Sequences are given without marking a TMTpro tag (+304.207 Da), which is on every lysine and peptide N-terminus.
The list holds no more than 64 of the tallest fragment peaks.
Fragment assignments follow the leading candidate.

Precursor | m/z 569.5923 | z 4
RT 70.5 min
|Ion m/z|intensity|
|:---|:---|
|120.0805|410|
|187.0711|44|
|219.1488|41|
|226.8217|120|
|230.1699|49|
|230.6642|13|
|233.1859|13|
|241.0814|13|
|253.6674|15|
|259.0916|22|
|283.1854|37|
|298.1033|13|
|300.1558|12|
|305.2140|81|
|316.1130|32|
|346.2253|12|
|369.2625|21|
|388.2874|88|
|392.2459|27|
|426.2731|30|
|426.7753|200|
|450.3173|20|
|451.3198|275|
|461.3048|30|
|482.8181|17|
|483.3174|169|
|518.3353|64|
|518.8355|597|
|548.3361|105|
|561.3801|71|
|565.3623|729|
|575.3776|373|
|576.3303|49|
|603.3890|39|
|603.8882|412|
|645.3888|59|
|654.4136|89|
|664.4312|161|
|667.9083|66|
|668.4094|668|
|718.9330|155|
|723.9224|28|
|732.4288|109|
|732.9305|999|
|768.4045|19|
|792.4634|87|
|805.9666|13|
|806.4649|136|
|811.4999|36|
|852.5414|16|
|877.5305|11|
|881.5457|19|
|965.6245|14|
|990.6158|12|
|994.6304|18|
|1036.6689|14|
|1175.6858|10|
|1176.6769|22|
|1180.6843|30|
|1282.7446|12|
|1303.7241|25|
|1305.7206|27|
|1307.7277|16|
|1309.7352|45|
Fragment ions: b8^2 732.9305, y2 565.3623, b7^2 668.4094, b4^2 518.8355, b6^2 603.8882, F immonium 120.0805, b5^2 575.3776, y1 451.3198, b2^2 426.7753, b3^2 483.3174, y3 664.4312, b9^2 806.4649, y2-17 548.3361, tag ion 305.2140, internal GE 187.0711, y2^2 283.1854, y4 811.4999, internal GEE 316.1130, b8-18^2 723.9224, internal EE 259.0916, b1^2 369.2625, b2 852.5414, b3 965.6245, b4 1036.6689, internal EE-18 241.0814, internal GEE-18 298.1033, internal DIA 300.1558
Candidate peptides: {"KDIALGEEFVNK": 0.99}
Molecular formula: C85[13C]21H174N18[15N]6O29; Calculated monoisotopic mass: 2274.3405 Da; Explained intensity: 78%; Cleavages seen: 11 of 11; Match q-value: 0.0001; Observed mass: 2274.340 Da

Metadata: For digestion, trypsin was used. Measurements were performed with Orbitrap Fusion Lumos as the instrument.